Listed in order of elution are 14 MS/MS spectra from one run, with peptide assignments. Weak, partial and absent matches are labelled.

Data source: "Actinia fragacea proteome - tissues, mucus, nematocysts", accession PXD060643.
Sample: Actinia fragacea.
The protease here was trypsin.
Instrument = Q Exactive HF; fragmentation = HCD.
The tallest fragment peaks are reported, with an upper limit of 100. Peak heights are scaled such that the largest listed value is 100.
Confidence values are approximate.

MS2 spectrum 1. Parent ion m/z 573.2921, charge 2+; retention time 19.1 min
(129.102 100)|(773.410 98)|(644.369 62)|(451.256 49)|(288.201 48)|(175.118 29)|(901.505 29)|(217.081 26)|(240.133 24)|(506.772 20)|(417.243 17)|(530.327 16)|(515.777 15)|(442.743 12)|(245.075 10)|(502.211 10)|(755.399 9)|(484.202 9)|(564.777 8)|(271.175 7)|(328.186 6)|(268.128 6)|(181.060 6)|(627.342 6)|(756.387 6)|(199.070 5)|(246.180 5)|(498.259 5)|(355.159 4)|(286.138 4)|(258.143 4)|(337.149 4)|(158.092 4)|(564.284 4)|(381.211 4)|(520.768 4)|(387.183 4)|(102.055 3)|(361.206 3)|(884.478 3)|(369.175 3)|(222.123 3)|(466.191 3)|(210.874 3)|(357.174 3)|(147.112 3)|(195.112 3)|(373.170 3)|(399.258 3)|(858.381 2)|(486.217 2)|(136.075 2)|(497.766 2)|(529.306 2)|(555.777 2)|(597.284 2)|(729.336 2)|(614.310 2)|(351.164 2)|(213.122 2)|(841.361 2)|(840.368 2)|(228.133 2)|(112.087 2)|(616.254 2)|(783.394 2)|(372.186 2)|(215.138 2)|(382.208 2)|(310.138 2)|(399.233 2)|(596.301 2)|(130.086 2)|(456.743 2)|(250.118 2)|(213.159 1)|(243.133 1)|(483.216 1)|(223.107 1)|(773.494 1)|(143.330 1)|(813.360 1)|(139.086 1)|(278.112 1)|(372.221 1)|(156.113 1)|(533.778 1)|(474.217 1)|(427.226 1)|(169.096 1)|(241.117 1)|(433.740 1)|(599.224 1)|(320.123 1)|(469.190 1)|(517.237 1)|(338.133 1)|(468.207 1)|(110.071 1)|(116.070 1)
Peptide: DEKENLEIR
Probability correct: 0.99
Elemental formula: C47H80N14O19
Monoisotopic mass: 1144.5724 Da
Mass error: -2.4 ppm
Bond coverage: 8 of 8
Specificity: one end was not made by the enzyme
Stretches of unproven order: none
Annotated peaks:
mz,ion
175.118,y1 +R
288.201,y2 +I
417.243,y3 +E
530.327,y4 +L
644.369,y5 +N
773.410,y6 +E
901.505,y7 +K
451.256,y7(2+)
515.777,y8(2+) +E
245.075,b2 +DE
373.170,b3 +K
502.211,b4 +E
616.254,b5 +N
729.336,b6 +L
858.381,b7 +E
158.092,y1-17
271.175,y2-17
399.233,y3-18
627.342,y5-17
755.399,y6-18
756.387,y6-17
884.478,y7-17
442.743,y7-17(2+)
506.772,y8-18(2+)
355.159,b3-18
484.202,b4-18
599.224,b5-17
840.368,b7-18
217.081,a2
474.217,a4
564.284,p-18(2+)
564.777,p-17(2+)
215.138,internal-LE-28
228.133,internal-NL
240.133,internal-EK-18
243.133,internal-LE
258.143,internal-EK
357.174,internal-ENL
369.175,internal-EKE-18
372.186,internal-KEN
387.183,internal-EKE
486.217,internal-ENLE
102.055,imm. E
112.087,imm. R-17

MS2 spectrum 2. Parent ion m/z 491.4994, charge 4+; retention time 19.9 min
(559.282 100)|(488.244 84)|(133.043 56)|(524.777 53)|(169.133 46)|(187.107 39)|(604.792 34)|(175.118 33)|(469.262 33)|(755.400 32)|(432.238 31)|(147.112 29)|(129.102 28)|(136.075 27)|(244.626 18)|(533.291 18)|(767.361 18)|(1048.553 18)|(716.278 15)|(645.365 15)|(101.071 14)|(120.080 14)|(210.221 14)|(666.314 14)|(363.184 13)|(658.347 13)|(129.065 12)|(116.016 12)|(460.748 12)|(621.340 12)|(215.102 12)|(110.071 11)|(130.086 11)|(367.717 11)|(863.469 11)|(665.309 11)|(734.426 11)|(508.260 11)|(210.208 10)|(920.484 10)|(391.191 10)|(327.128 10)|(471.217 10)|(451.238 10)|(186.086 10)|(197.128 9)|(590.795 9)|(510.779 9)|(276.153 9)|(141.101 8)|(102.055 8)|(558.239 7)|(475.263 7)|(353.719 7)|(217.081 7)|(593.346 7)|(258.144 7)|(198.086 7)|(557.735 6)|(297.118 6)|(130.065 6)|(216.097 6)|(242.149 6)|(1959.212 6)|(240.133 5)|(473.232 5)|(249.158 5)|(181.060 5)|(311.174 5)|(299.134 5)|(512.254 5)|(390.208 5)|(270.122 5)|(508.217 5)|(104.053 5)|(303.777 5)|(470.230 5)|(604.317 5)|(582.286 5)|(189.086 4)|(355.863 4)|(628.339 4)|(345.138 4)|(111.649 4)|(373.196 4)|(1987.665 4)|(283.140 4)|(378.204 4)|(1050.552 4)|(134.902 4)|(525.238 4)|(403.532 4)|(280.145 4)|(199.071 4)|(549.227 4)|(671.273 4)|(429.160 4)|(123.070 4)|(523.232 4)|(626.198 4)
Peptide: KGQH(cam)LLEGQC(cam)PVAPSER
Probability correct: 0.65
Also possible: K(cam)GQHLLEGQC(cam)PVAPSER (0.05)
The doubt is over which residue is modified.
Annotated peaks, assuming the first:
mz,ion
175.118,y1 +R
391.191,y3 +SE
488.244,y4 +P
244.626,y4(2+)
559.282,y5 +A
280.145,y5(2+)
658.347,y6 +V
755.400,y7 +P
378.204,y7(2+)
508.260,b4
621.340,b5 +L
311.174,b5(2+)
734.426,b6 +L
367.717,b6(2+)
863.469,b7 +E
432.238,b7(2+)
920.484,b8 +G
460.748,b8(2+)
1048.553,b9 +Q
524.777,b9(2+)
604.792,b10(2+) +C(cam)
403.532,b10(3+)
470.230,y4-18
471.217,y4-17
604.317,b5-17
593.346,a5
169.133,internal-PV-28
186.086,internal-GQ
189.086,internal-SE-28
197.128,internal-PV
199.071,internal-SE-18
217.081,internal-SE
101.071,imm. Q
102.055,imm. E
110.071,imm. H
133.043,imm. C(cam)

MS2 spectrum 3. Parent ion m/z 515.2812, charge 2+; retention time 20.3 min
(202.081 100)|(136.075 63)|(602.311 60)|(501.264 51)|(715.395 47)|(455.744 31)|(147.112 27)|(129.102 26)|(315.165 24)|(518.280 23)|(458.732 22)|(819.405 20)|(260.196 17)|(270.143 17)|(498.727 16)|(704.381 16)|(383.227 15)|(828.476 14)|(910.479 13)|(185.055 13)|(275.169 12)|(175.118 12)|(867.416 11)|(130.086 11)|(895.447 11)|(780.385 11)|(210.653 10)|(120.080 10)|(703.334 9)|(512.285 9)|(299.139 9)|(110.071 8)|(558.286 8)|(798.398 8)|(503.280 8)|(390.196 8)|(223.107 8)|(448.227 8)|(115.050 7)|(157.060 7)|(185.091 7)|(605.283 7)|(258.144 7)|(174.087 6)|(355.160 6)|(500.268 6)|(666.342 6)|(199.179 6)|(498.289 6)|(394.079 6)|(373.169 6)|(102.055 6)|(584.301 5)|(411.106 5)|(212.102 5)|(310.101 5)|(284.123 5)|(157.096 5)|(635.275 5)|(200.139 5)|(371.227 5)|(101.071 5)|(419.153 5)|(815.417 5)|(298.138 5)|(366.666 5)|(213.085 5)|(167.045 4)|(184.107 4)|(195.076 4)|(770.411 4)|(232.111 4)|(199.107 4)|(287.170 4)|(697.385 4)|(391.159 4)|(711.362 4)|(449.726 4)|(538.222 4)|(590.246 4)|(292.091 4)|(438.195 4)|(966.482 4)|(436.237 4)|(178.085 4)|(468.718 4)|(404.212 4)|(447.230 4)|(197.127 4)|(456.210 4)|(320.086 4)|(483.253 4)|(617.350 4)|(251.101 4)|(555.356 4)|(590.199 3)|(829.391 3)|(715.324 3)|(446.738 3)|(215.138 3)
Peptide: SNIITPEGAK
Probability correct: 0.99
Elemental formula: C44H76N12O16
Monoisotopic mass: 1028.5502 Da
Mass error: -2.3 ppm
Bond coverage: 7 of 9
Specificity: one end was not made by the enzyme
Stretches of unproven order: S1-N2, G8-A9
Annotated peaks:
mz,ion
147.112,y1 +K
275.169,y3 +GA
404.212,y4 +E
501.264,y5 +P
602.311,y6 +T
715.395,y7 +I
828.476,y8 +I
202.081,b2 +SN
315.165,b3 +I
129.102,y1-18
130.086,y1-17
200.139,y2-18
258.144,y3-17
483.253,y5-18
584.301,y6-18
697.385,y7-18
185.055,b2-17
298.138,b3-17
174.087,a2
287.170,a3
284.123,internal-PEG
355.160,internal-PEGA
102.055,imm. E

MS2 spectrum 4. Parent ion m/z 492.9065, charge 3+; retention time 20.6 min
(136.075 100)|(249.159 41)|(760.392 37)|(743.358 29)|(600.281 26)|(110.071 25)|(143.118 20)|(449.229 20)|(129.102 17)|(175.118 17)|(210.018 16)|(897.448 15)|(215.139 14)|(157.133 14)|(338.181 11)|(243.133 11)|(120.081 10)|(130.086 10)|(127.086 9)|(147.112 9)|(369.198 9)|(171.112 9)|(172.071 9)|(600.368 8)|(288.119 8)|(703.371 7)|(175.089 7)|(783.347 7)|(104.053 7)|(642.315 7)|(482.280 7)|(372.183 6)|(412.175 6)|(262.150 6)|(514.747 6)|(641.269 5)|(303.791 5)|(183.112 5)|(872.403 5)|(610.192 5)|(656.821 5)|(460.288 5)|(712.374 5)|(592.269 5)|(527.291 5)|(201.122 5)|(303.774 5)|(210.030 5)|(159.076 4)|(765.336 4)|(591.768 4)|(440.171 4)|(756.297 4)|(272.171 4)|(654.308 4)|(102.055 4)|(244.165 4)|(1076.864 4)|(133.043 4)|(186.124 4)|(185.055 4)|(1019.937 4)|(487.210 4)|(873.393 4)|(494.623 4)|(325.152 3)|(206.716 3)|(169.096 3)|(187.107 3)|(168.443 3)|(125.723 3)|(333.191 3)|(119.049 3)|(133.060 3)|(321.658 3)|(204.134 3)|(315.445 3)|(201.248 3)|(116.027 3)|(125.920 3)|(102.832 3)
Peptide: YIGNMHGNEVVSR with an M+1 precursor
Probability correct: 0.99
Elemental formula: C62H98N20O20S
Monoisotopic mass: 1474.6987 Da
Bond coverage: 9 of 12
Stretches of unproven order: G3-N4, N8-E9
Annotated peaks:
mz,ion
175.118,y1 +R
262.150,y2 +S
460.288,y4 +VV
703.371,y6 +NE
760.392,y7 +G
897.448,y8 +H
449.229,y8(2+)
514.747,y9(2+) +M
600.281,y11(2+) +GN
656.821,y12(2+) +I
743.358,y7-17
372.183,y7-17(2+)
591.768,y11-17(2+)
249.159,a2
143.118,internal-IG-28
169.096,internal-VS-18
171.112,internal-IG
172.071,internal-GN
187.107,internal-VS
440.171,internal-GNMH
102.055,imm. E
104.053,imm. M
110.071,imm. H
136.075,imm. Y
592.269,y11-17(2+) isotope

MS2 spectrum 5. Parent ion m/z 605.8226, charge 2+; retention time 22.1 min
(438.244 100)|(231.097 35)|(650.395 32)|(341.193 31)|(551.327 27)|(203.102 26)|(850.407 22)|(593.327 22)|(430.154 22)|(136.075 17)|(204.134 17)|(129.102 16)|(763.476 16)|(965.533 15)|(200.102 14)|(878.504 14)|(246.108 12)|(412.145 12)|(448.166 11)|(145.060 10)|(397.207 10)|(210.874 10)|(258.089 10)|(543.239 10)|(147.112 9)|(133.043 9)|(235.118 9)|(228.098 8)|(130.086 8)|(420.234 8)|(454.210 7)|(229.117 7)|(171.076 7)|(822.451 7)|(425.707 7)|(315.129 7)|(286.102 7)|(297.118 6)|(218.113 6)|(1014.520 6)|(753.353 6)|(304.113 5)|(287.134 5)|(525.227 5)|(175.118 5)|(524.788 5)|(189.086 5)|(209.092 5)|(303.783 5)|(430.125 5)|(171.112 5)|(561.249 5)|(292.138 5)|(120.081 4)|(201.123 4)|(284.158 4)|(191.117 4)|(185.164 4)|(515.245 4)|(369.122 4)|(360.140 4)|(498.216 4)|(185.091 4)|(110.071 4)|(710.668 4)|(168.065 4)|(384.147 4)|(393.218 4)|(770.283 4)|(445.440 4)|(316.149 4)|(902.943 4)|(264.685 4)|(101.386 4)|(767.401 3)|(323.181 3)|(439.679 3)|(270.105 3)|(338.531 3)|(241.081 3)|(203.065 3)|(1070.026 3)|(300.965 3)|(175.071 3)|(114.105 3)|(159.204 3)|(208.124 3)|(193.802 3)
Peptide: SGTSDIVLPH(cam)K
Probability correct: 0.75
Annotated peaks:
mz,ion
147.112,y1 +K
341.193,y2 +H(cam)
438.244,y3 +P
551.327,y4 +L
650.395,y5 +V
763.476,y6 +I
878.504,y7 +D
965.533,y8 +S
145.060,b2 +SG
246.108,b3 +T
448.166,b5 +SD
561.249,b6 +I
129.102,y1-18
130.086,y1-17
323.181,y2-18
420.234,y3-18
524.788,y9-18(2+)
228.098,b3-18
315.129,b4-18
430.154,b5-18
543.239,b6-18
218.113,a3
171.076,internal-TS-18
175.071,internal-SD-28
189.086,internal-TS
201.123,internal-DI-28
203.065,internal-SD
229.117,internal-DI
286.102,internal-TSD-18
292.138,internal-PH(cam)
304.113,internal-TSD
316.149,internal-SDI
110.071,imm. H

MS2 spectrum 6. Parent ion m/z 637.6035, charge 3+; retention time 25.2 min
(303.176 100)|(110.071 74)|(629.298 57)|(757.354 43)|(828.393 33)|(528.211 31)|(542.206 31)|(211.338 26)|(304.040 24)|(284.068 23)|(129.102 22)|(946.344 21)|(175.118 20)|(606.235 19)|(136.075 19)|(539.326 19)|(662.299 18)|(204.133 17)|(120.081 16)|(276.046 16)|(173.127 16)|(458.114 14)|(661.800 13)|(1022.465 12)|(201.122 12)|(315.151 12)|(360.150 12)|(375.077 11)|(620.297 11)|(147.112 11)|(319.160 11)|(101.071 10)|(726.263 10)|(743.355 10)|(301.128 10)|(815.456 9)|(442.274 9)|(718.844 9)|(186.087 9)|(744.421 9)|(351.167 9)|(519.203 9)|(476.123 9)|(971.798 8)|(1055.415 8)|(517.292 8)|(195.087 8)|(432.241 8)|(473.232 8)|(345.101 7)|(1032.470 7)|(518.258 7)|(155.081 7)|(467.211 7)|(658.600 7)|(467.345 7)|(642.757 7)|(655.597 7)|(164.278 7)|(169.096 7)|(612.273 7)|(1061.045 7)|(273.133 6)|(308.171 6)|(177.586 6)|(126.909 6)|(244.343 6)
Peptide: C(pyrocam)C(cam)ATLHYGHAGAPNDQR
Probability correct: 0.90
Monoisotopic mass: 1909.7948 Da
Mass error: -3.2 ppm
Bond coverage: 13 of 16
Stretches of unproven order: C1-C2, P13-D15
Annotated peaks:
mz,ion
175.118,y1 +R
303.176,y2 +Q
629.298,y5 +PND
315.151,y5(2+)
757.354,y7 +GA
828.393,y8 +A
1022.465,y10 +GH
661.800,y12(2+) +HY
304.040,b2 +C(pyrocam)C(cam)
375.077,b3 +A
476.123,b4 +T
726.263,b6 +LH
946.344,b8 +YG
542.206,b9(2+) +H
606.235,b11(2+) +AG
612.273,y5-17
458.114,b4-18
276.046,a2
169.096,internal-AP
195.087,internal-GH
273.133,internal-HY-28
301.128,internal-HY
101.071,imm. Q
110.071,imm. H
136.075,imm. Y
662.299,y12(2+) isotope

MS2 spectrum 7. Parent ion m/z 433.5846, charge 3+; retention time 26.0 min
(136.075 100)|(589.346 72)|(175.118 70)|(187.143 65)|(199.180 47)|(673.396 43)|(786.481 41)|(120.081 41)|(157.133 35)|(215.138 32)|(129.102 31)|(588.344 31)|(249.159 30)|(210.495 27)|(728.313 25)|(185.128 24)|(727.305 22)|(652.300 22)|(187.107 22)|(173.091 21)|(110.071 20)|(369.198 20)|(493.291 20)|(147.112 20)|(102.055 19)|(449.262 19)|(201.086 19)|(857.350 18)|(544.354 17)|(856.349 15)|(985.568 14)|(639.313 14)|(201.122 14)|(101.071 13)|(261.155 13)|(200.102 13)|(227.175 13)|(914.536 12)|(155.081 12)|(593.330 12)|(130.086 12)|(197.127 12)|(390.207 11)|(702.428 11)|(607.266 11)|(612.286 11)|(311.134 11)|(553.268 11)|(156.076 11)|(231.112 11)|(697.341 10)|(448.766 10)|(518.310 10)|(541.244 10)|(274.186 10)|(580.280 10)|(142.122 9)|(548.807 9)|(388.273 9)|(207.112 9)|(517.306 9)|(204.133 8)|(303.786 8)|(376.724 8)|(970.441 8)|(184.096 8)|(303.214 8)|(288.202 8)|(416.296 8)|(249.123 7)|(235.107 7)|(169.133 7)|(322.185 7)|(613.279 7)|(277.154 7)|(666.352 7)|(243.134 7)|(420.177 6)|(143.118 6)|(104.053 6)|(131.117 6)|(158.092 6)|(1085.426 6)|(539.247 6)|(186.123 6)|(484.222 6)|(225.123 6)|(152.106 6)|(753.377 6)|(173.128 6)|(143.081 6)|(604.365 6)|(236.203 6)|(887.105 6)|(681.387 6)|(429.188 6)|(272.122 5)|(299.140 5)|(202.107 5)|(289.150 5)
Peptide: unknown

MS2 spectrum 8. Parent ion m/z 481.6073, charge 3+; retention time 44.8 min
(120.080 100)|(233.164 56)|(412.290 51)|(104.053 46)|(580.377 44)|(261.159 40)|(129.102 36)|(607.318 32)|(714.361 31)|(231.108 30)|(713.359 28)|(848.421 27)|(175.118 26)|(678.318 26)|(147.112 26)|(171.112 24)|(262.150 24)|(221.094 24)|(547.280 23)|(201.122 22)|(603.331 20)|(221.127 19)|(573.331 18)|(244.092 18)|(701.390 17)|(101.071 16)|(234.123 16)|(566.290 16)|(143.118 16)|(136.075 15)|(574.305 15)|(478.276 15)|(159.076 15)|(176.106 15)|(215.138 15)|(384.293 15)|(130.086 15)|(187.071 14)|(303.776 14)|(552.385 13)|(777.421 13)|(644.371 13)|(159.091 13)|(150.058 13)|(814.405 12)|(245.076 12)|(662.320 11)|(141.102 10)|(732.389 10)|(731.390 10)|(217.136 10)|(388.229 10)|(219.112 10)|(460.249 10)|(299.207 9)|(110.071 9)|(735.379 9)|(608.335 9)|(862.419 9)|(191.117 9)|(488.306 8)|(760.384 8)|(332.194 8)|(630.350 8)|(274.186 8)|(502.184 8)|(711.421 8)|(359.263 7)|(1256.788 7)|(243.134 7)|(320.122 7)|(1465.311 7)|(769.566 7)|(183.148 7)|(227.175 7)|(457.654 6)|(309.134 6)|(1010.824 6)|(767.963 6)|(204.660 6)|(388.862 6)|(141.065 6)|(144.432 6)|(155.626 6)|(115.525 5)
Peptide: KGLIPAMQDEVLK with an M+1 precursor
Probability correct: 0.99
Elemental formula: C64H112N16O19S
Monoisotopic mass: 1440.8010 Da
Bond coverage: 8 of 12
Stretches of unproven order: K1-L3, P5-A6, V11-L12
Annotated peaks:
mz,ion
147.112,y1 +K
359.263,y3 +VL
488.306,y4 +E
603.331,y5 +D
731.390,y6 +Q
299.207,b3 +KGL
412.290,b4 +I
580.377,b6 +PA
711.421,b7 +M
129.102,y1-18
130.086,y1-17
714.361,y6-17
141.102,b3-18(2+)
384.293,a4
552.385,a6
101.071,imm. Q
104.053,imm. M
732.389,y6 isotope

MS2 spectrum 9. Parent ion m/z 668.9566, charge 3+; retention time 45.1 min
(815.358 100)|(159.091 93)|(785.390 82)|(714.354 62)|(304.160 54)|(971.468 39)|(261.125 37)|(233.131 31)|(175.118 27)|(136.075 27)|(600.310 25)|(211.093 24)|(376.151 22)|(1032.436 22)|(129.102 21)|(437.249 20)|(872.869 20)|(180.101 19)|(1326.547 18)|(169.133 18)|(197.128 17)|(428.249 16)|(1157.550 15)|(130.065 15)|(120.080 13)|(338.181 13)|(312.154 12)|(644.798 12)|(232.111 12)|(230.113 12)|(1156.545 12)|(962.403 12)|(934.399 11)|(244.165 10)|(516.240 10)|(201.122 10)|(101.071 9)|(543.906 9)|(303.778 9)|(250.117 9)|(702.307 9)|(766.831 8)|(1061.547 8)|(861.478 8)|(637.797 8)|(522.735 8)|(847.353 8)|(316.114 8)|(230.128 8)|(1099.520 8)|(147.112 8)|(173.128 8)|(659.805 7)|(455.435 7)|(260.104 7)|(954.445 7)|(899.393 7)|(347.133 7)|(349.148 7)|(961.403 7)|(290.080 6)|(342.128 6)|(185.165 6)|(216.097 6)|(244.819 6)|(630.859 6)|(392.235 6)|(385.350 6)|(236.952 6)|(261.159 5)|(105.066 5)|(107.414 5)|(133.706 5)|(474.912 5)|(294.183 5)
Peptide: no peptide assigned

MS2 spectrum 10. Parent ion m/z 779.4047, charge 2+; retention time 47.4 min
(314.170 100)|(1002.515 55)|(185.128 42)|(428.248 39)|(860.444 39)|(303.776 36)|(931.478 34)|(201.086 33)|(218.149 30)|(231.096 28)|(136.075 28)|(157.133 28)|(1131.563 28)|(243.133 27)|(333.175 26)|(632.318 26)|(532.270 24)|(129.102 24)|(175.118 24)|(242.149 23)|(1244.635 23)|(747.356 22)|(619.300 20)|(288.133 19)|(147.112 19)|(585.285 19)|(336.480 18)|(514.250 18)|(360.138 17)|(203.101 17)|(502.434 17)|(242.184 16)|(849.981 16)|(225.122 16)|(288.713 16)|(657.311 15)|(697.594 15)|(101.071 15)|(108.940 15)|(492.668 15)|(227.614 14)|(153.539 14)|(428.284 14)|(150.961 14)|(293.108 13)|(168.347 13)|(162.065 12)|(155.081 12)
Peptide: IAELEAALQSAQN(deam)AK
Probability correct: 0.98
Elemental formula: C66H112N18O25
Monoisotopic mass: 1556.8046 Da
Mass error: -6.3 ppm
Bond coverage: 12 of 14
Stretches of unproven order: I1-A2, A11-Q12
Annotated peaks:
mz,ion
147.112,y1 +K
218.149,y2 +A
333.175,y3 +N(deam)
532.270,y5 +AQ
619.300,y6 +S
747.356,y7 +Q
860.444,y8 +L
931.478,y9 +A
1002.515,y10 +A
1131.563,y11 +E
1244.635,y12 +L
185.128,b2 +IA
314.170,b3 +E
129.102,y1-18
157.133,a2
201.086,internal-AE
225.122,internal-EL-18
242.149,internal-LQ
243.133,internal-EL
101.071,imm. Q

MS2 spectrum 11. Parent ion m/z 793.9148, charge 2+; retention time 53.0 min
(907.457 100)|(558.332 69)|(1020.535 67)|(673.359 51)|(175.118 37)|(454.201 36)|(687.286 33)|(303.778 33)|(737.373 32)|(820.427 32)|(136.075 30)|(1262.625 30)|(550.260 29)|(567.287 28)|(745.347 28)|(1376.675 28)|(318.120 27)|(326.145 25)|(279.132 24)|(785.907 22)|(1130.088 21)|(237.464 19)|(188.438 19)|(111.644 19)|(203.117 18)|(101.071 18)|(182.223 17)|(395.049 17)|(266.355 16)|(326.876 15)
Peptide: LPNNQLSFN(deam)GNVLR
Probability correct: 0.99
Elemental formula: C69H111N21O22
Monoisotopic mass: 1585.8213 Da
Mass error: -3.9 ppm
Bond coverage: 8 of 13
Stretches of unproven order: N3-Q5, G10-L13
Annotated peaks:
mz,ion
175.118,y1 +R
558.332,y5
673.359,y6 +N(deam)
820.427,y7 +F
907.457,y8 +S
1020.535,y9 +L
1376.675,y12 +NNQ
737.373,y13(2+) +P
567.287,b5
550.260,b5-17
326.145,internal-PNN
454.201,internal-PNNQ
101.071,imm. Q

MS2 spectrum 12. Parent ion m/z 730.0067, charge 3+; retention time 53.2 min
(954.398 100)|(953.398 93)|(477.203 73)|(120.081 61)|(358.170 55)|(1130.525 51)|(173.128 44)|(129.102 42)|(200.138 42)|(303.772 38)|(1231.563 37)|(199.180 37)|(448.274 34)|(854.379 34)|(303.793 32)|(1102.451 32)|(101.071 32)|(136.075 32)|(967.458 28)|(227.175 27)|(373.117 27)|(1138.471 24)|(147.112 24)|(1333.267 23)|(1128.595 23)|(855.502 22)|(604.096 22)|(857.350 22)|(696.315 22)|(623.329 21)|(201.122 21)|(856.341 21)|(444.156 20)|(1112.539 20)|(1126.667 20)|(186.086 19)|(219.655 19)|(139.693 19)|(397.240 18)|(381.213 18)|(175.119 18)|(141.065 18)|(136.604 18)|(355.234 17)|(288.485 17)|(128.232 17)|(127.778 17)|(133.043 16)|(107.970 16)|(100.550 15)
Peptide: ILQSSFTDGVANPC(cam)DAESFK with an M+2 precursor
Probability correct: 0.90
Elemental formula: C94H144N24O34S
Monoisotopic mass: 2184.9997 Da
Bond coverage: 8 of 19
Stretches of unproven order: S4-V10, A11-N12, D15-E17, S18-F19
Annotated peaks:
mz,ion
147.112,y1 +K
381.213,y3 +SF
696.315,y6 +DAE
856.341,y7 +C(cam)
953.398,y8 +P
477.203,y8(2+)
1138.471,y10 +AN
227.175,b2 +IL
355.234,b3 +Q
129.102,y1-18
199.180,a2
373.117,internal-PC(cam)D
444.156,internal-PC(cam)DA
101.071,imm. Q
120.081,imm. F
133.043,imm. C(cam)
857.350,y7 isotope
954.398,y8 isotope

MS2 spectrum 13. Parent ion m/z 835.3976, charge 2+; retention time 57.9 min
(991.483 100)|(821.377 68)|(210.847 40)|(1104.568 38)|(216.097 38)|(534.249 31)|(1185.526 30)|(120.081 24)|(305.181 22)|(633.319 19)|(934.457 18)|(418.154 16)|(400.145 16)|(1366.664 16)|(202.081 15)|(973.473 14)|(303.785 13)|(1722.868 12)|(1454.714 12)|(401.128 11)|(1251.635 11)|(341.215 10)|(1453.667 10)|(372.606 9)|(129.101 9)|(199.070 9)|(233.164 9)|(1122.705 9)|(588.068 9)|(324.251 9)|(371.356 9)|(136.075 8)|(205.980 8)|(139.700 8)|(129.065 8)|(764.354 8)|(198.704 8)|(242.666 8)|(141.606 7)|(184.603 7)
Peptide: TNSDFLGLGMVNDGTK with an M+1 precursor
Probability correct: 0.99
Elemental formula: C70H113N19O26S
Monoisotopic mass: 1667.7825 Da
Bond coverage: 11 of 15
Stretches of unproven order: T1-N2, N12-D13, G14-K16
Annotated peaks:
mz,ion
305.181,y3 +GTK
534.249,y5 +ND
633.319,y6 +V
764.354,y7 +M
821.377,y8 +G
934.457,y9 +L
991.483,y10 +G
1104.568,y11 +L
1251.635,y12 +F
1366.664,y13 +D
216.097,b2 +TN
418.154,b4 +SD
129.101,y1-18
973.473,y10-18
199.070,b2-17
400.145,b4-18
401.128,b4-17
202.081,internal-NS
341.215,internal-LGLG
120.081,imm. F

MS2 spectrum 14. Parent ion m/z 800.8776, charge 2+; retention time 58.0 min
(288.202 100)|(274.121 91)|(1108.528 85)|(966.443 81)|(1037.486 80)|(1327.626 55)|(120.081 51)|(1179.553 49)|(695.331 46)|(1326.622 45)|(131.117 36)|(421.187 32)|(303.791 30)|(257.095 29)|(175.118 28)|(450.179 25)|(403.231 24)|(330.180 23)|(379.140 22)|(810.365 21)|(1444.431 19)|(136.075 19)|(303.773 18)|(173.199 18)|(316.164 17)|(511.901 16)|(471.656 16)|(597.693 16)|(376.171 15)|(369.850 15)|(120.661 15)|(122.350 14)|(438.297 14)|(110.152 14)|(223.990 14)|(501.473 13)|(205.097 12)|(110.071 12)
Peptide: LC(cam)FAAAGVDYEDLR with an M+1 precursor
Probability correct: 0.99
Elemental formula: C70H106N18O23S
Monoisotopic mass: 1598.7399 Da
Bond coverage: 10 of 13
Stretches of unproven order: L1-C2, G7-V8, Y10-E11
Annotated peaks:
mz,ion
175.118,y1 +R
288.202,y2 +L
403.231,y3 +D
695.331,y5 +YE
810.365,y6 +D
966.443,y8 +GV
1037.486,y9 +A
1108.528,y10 +A
1179.553,y11 +A
1326.622,y12 +F
274.121,b2 +LC(cam)
421.187,b3 +F
379.140,internal-C(cam)FA
450.179,internal-C(cam)FAA
120.081,imm. F
136.075,imm. Y
1327.626,y12 isotope